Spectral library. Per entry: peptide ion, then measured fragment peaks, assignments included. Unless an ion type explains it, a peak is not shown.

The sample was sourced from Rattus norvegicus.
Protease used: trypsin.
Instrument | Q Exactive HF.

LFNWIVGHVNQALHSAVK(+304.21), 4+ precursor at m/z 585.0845
110.071	634	Imm-H
120.081	999	Imm-F
159.092	215	Imm-W
195.088	74	int. GH
233.165	492	a2
261.160	142	b2
262.119	138	int. FN
273.135	293	int. NW-CO
294.156	110	int. VGH
301.130	225	int. NW
305.215	98	intact tag
375.203	58	b3
414.214	125	int. NWI
448.198	75	int. FNW
451.320	487	y1
550.389	239	y2
621.426	265	y3
708.458	528	y4
827.506	112	y5-H2O
845.517	390	y5
958.599	90	y6
1029.640	77	y7
1271.739	198	y9
1370.809	160	y10
1507.866	155	y11
1546.871	103	y12-H2O
1564.887	417	y12
1645.940	108	y13-H2O
1663.957	340	y13
1777.042	130	y14
Est. probability: 99%

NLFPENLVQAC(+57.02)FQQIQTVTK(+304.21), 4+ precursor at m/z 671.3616
120.081	442	Imm-F
200.139	461	a2
228.134	185	b2
232.075	46	int. AC(+57.02)
242.150	70	int. QI
257.125	44	int. QQ
276.134	91	int. FQ
305.215	74	intact tag
325.187	87	int. IQT-H2O
341.146	253	int. PEN
343.196	50	int. IQT
358.173	50	b3-NH3
375.203	180	b3
404.193	80	int. FQQ
431.769	64	y5-H2O^2
436.166	47	int. C(+57.02)FQ
451.320	462	y1
454.230	205	int. PENL
507.202	70	int. QAC(+57.02)F
552.368	999	y2
553.298	86	int. PENLV
564.222	53	int. C(+57.02)FQQ
573.304	47	a5
601.301	57	b5
651.436	189	y3
681.353	59	int. PENLVQ
715.342	94	b6
752.484	310	y4
811.401	55	b7-NH3
828.422	207	b7
862.533	69	y5-H2O
863.518	76	y5-NH3
880.542	199	y5
Est. probability: 99%